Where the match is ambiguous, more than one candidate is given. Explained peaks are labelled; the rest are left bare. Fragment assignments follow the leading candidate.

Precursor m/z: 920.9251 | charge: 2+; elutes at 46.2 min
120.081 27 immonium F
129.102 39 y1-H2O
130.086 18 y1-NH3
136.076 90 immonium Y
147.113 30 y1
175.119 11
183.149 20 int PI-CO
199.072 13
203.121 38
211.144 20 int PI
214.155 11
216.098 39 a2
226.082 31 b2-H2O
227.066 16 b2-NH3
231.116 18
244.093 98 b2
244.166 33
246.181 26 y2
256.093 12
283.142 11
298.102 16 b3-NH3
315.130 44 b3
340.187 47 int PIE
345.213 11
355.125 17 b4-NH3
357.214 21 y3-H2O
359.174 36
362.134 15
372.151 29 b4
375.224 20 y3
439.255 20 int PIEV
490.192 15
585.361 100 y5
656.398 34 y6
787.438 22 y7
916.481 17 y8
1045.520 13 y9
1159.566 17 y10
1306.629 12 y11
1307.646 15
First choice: NEAGYFNEEMAPIEVK
P(correct): 0.99
Also possible: none
Monoisotopic mass: 1839.8349 Da
Error: +0.4 ppm
Explained intensity: 79%
Bonds covered: 13 of 15
Protein's organism: Mus musculus
Neutral mass: 1839.836 Da
Cleavage: one end was not made by the enzyme

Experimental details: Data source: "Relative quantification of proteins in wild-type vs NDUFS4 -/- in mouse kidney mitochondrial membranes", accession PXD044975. Material from Mus musculus was analysed. The study examines how loss of complex I subunit NDUFS4, in a mouse model of Leigh syndrome, affects complex I structure, assembly and function. This dataset gives label-free relative quantification of proteins in kidney mitochondrial membranes from wild-type and ndufs4 knockout littermates, with repeated injections of one sample per genotype. Experimental condition: material: kidney mitochondrial membranes; genotype: Ndufs4 knockout (-/-); health: Leigh syndrome model; time: age 4-5 weeks. Peptides were produced with trypsin as the protease. Instrument and fragmentation method: Q Exactive HF, HCD.